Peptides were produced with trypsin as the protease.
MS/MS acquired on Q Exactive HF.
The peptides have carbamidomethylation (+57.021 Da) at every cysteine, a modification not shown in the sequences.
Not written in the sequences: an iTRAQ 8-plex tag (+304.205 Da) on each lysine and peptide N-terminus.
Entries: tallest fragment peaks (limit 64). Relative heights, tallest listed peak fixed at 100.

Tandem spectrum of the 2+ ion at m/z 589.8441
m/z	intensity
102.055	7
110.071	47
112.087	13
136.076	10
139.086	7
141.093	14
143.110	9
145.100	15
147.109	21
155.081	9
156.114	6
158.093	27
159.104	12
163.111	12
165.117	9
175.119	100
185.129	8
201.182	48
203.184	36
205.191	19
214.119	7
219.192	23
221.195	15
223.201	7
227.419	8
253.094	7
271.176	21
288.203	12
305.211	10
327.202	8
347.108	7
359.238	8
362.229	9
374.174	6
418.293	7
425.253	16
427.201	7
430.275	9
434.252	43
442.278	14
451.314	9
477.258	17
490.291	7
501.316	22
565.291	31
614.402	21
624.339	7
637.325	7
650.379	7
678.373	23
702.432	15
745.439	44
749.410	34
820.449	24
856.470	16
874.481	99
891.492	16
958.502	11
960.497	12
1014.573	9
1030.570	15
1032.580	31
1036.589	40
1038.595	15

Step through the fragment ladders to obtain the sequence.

The precursor at m/z 589.8441 with charge 2+ has a neutral mass of 1177.674 Da.

Beginning at water plus a proton (19.018), read the y ions from the C-terminus:
y1 175.119: +156.101 = R
y2 288.203: +113.084 = L/I
y3 359.238: +71.035 = A
y4 430.275: +71.037 = A
y5 501.316: +71.041 = A
y6 614.402: +113.086 = L/I
y7 745.439: +131.037 = M
From the last y ion to the intact peptide (MH+): 433.24 = E with the terminal +304.21

b-ion series, N-terminus onward, starting at 1.007 (a proton):
b1 434.252: +433.245 = E with the terminal +304.21
b2 565.291: +131.039 = M
b3 678.373: +113.082 = L/I
b4 749.410: +71.037 = A
b5 820.449: +71.039 = A
b6 891.492: +71.043 = A
Remaining mass between the last b ion and MH+ - H2O: 269.18 = a gap that fits L/I + R (order open)

Match = EMLAAALR, mass (calc.) = 1177.680 Da. The ladders do not distinguish L from I.

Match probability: 99%
Peak labels: 102.055 is immonium E; 112.087 is immonium R-NH3; 158.093 is y1-NH3; 175.119 is y1; 214.119 is internal-AAA; 271.176 is y2-NH3; 288.203 is y2; 305.211 is tag ion; 327.202 is internal-LAAA; 359.238 is y3; 430.275 is y4; 434.252 is b1; 501.316 is y5; 565.291 is b2; 614.402 is y6; 650.379 is a3; 678.373 is b3; 745.439 is y7; 749.410 is b4; 820.449 is b5; 891.492 is b6